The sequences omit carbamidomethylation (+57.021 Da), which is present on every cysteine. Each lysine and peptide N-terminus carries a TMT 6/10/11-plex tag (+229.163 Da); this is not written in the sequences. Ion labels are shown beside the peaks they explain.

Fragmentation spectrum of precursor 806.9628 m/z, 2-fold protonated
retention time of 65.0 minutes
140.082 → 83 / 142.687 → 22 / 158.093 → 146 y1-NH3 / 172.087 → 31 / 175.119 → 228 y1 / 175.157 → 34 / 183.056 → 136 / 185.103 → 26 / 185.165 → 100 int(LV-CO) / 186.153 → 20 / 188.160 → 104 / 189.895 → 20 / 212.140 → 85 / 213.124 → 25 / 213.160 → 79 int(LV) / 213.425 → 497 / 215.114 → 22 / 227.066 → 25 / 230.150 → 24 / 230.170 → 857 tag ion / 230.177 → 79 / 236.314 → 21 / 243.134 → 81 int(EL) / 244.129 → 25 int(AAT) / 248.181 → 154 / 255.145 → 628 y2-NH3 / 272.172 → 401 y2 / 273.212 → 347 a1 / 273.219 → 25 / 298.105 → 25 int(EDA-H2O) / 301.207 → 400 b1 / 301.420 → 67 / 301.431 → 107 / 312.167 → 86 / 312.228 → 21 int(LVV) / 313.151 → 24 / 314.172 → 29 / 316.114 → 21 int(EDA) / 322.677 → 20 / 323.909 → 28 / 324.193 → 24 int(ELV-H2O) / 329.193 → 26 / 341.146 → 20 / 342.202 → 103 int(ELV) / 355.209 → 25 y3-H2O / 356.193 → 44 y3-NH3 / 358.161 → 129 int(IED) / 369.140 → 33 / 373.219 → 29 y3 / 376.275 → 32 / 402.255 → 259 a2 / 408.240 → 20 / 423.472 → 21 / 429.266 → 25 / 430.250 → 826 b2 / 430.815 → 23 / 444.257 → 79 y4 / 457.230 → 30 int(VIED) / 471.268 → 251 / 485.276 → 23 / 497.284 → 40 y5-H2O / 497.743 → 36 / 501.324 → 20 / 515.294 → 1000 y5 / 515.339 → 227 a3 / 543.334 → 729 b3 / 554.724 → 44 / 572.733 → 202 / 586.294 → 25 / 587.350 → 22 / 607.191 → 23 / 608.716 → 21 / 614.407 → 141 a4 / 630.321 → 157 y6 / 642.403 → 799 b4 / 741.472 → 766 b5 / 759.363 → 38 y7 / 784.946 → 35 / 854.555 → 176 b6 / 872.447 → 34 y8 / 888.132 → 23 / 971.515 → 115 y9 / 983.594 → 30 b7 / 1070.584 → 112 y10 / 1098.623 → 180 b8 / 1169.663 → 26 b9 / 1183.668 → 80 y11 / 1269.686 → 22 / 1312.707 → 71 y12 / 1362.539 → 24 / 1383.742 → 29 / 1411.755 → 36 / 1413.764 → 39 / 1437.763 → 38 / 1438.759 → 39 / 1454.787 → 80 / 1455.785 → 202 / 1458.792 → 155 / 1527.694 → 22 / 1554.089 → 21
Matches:
1. AELVVIEDAATPR [confident, 99%]
Molecular formula: C68[13C]4H122N17[15N]O23
Precursor error: +4.7 ppm
Share of listed intensity explained: 74%
Backbone bonds with an ion: 12 of 12
Order not fixed by the main ion series: none

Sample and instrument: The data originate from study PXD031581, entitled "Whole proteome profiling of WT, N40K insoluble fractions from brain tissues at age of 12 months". Species of origin: Mus musculus. Conditions of this sample: run type: fraction series; material: hippocampus; time: 12 months of age; extract: RIPA-insoluble fraction (8 M urea, 2% SDS); tmt mix: wild type and N40K transgenic; fraction: 34. Digest: trypsin. Fragmentation by HCD; spectra measured on Q Exactive HF.